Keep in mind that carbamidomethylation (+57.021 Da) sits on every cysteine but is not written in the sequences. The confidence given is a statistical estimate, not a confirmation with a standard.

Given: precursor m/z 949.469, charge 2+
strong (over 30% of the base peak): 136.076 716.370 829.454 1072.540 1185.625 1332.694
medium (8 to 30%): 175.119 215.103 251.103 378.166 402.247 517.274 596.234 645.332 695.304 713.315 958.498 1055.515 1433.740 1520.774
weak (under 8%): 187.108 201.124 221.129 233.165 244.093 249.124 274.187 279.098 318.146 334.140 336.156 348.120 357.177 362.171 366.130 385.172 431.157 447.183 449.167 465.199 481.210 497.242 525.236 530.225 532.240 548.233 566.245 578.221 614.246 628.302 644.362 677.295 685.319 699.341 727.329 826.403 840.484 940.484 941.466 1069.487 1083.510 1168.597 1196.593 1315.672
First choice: VDYSTFINELAQDQVR
Confidence: 0.99
PTMs: none | Theoretical neutral mass: 1896.9218 Da | Matched intensity: 85% | Stretches of unproven order: V1-D2
Fragment assignments:
y9+: 1072.540
y10+: 1185.625
y6+: 716.370
immonium Y: 136.076
y11+: 1332.694
y7+: 829.454
y5+: 645.332
y8+: 958.498
y12+: 1433.740
y3+: 402.247
y4+: 517.274
y1+: 175.119
b2+: 215.103
y13+: 1520.774
b3+: 378.166
y9-NH3+: 1055.515
int YS: 251.103
b6+: 713.315
b6-H2O+: 695.304
b5-H2O+: 548.233
int STF-H2O: 318.146
y2+: 274.187
b4-H2O+: 447.183
y10-NH3+: 1168.597
b9+: 1069.487
int DY: 279.098
int TF: 249.124
b4+: 465.199
int STF: 336.156
int DYS-H2O: 348.120
b5+: 566.245
int INE: 357.177
a6+: 685.319
y5-NH3+: 628.302
y11-NH3+: 1315.672
a2+: 187.108
int DYS: 366.130
b7+: 826.403
y6-NH3+: 699.341
int TF-CO: 221.129
y8-NH3+: 941.466
int NE: 244.093

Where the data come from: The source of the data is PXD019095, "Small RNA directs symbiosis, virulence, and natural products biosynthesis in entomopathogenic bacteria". The biological material was derived from Photorhabdus laumondii. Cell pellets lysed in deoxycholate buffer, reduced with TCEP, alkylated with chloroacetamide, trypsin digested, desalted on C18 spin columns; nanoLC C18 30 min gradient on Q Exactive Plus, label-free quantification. Protease: trypsin.